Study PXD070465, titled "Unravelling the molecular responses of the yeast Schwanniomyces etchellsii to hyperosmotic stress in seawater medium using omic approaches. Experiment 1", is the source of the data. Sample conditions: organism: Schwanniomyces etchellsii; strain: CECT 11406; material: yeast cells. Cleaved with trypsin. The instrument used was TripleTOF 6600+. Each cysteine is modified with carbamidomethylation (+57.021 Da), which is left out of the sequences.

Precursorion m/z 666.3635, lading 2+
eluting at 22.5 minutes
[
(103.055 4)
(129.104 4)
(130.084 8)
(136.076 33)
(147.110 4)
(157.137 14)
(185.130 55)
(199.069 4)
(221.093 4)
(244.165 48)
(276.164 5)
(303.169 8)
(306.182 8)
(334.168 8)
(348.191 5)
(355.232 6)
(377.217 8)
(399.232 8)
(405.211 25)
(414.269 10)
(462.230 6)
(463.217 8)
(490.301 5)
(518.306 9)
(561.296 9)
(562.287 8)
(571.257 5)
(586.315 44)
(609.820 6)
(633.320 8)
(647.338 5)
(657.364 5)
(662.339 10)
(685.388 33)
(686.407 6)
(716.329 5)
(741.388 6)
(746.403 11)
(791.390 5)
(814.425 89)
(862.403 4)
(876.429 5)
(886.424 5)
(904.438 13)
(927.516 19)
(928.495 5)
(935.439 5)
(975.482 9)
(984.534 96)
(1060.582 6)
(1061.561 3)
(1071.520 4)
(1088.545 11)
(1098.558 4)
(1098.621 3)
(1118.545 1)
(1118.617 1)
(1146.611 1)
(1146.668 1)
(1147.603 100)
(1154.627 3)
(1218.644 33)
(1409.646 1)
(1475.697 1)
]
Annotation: 147.11 (y1 +K), 244.17 (y2 +P), 414.27 (y4 +GI), 586.32 (y6 +GD), 685.39 (y7 +V), 814.43 (y8 +E), 927.52 (y9 +I), 984.53 (y10 +G), 1147.60 (y11 +Y), 1218.64 (y12 +A), 609.82 (y12^2), 185.13 (b2 +IA), 348.19 (b3 +Y), 405.21 (b4 +G), 518.31 (b5 +I), 647.34 (b6 +E), 746.40 (b7 +V), 975.48 (b10 +GDG), 1088.55 (b11 +I), 130.08 (y1-NH3), 157.14 (a2), 377.22 (a4), 490.30 (a5), 657.36 (parent-H2O^2), 221.09 (internal YG), 463.22 (internal YGIE), 136.08 (immonium Y)
Proposed sequence: IAYGIEVGDGIPK, confident, 99%
Modifications: none; Mass error: -0.6 ppm; Backbone bonds with an ion: 11 of 12; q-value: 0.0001